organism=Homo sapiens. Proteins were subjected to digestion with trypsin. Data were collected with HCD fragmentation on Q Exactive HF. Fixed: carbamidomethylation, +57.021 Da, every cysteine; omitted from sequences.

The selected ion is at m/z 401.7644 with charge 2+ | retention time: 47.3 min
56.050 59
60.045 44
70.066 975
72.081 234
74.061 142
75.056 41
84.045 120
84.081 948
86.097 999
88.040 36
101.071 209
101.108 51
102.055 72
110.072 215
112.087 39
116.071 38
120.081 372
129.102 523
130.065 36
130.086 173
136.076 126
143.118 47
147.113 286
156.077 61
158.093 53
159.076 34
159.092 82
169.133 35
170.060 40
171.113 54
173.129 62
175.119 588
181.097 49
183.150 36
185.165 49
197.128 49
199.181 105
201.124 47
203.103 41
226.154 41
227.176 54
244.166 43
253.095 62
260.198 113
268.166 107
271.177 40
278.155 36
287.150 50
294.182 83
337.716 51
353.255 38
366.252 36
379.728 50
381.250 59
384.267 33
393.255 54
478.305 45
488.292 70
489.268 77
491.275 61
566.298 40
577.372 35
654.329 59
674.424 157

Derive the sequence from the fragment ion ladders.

Converting the precursor at m/z 401.7644 (2+) to neutral mass gives 801.514 Da.

Beginning at water plus a proton (19.018), read the y ions from the C-terminus:
y1 147.113: +128.095 = K
y2 294.182: +147.069 = F
y4 478.305: +184.123 = a gap that may be A + L/I (this step gives no order)
y5 577.372: +99.067 = V
y6 674.424: +97.052 = P
Step from the last y ion to MH+: 128.10 = K

Sequence with mass gaps: KPV{184.123}FK.

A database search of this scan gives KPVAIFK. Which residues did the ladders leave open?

- AI: calculated 184.121, observed 184.123
Total: 801.511 Da calculated, 801.514 Da from the precursor.

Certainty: 0.95
Fragment annotation: 86.097 = imm(L/I) | 70.066 = imm(P) | 84.081 = imm(K-NH3) | 129.102 = y_1-H2O | 120.081 = imm(F) | 147.113 = y_1 | 72.081 = imm(V) | 130.086 = y_1-NH3 | 674.424 = y_6 | 268.166 = int. PVA | 294.182 = y_2 | 381.250 = int. PVAI | 171.113 = int. VA | 101.108 = a_1 | 337.716 = y_6++ | 197.128 = int. PV | 143.118 = int. VA-CO | 478.305 = y_4 | 226.154 = b_2 | 169.133 = int. PV-CO | 577.372 = y_5